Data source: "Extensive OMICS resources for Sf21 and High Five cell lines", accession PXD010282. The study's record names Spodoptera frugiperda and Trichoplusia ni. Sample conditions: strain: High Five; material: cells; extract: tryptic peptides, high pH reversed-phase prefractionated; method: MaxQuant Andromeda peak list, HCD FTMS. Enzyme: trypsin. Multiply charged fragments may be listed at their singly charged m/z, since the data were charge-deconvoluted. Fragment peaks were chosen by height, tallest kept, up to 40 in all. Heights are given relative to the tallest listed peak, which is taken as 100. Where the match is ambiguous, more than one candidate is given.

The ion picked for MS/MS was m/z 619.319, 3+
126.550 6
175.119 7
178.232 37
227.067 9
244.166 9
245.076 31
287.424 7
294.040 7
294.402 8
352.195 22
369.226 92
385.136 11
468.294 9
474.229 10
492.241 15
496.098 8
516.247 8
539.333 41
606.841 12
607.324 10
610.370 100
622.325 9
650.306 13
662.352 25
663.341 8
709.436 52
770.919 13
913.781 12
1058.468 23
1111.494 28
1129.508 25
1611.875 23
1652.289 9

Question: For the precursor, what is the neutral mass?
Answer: 1854.935 Da = 3 × (m/z − 1.00728).

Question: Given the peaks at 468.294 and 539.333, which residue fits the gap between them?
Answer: A gap of 71.039 fits alanine (A), residue mass 71.037.

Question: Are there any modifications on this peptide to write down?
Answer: No, none.

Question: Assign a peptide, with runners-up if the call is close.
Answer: EDASIQHGHTAVAAVPPR (very high, 99%)

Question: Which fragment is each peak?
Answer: 175.119 -> y1, 369.226 -> y3, 468.294 -> y4, 539.333 -> y5, 610.370 -> y6, 709.436 -> y7, 606.841 -> y12^2, 770.919 -> y15^2, 1611.875 -> y16, 245.076 -> b2, 352.195 -> y3-NH3, 662.352 -> y13-NH3^2, 227.067 -> b2-H2O, 385.136 -> b4-H2O, 1058.468 -> b10-H2O, 1129.508 -> b11-H2O, 650.306 -> b13-H2O^2